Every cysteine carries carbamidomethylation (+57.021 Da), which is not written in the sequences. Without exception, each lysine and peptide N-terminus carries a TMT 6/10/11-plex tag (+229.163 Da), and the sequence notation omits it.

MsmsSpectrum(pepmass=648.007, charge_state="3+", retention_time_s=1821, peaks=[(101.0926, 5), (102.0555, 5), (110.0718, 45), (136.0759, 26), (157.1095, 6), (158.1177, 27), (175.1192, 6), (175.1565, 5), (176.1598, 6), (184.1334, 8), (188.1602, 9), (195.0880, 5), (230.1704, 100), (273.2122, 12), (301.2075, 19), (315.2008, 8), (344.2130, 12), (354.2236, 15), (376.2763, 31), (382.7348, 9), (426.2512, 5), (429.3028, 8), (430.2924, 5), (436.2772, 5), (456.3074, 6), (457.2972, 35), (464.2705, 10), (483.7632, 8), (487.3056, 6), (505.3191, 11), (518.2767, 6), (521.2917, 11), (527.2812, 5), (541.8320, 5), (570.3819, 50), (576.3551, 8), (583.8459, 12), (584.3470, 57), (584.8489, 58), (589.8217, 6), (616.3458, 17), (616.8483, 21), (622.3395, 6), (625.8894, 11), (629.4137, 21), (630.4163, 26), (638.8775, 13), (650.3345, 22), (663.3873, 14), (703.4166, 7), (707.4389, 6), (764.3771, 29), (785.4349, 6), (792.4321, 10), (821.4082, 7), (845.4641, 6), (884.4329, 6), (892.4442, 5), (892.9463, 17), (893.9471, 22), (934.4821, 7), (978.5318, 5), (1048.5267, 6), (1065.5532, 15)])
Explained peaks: 230.1704 whole tag | 764.3771 b5 | 136.0759 imm(Y) | 650.3345 b4 | 301.2075 b1 | 1065.5532 y7 | 273.2122 a1 | 521.2917 b3 | 464.2705 b2 | 315.2008 y3 2+ | 821.4082 y12 2+ | 934.4821 b7 | 1048.5267 y7-NH3 | 589.8217 y8 2+ | 175.1192 y1 | 622.3395 a4 | 845.4641 y5 | 157.1095 y1-H2O | 436.2772 a2 | 102.0555 imm(E)
Possible identities: {"AYGENIGYSEKD[Dehydrated]R": "favoured, 80%", "other": "outside chance, 20%"}

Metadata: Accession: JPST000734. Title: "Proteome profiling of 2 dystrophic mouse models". Taxonomy: Mus musculus. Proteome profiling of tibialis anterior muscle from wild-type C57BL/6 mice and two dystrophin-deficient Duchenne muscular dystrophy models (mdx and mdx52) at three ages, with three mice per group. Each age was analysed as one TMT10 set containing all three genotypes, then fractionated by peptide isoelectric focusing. The sample: strain: C57BL/6 background; material: tibialis anterior muscle; health: mixed: healthy and Duchenne muscular dystrophy models; time: 16 weeks of age; multiplexed genotypes: wild type, mdx, mdx52 (3 mice each); fraction: IEF fraction 59. The digestion used trypsin. The peptide ions were fragmented by HCD; the mass spectrometer was Q Exactive.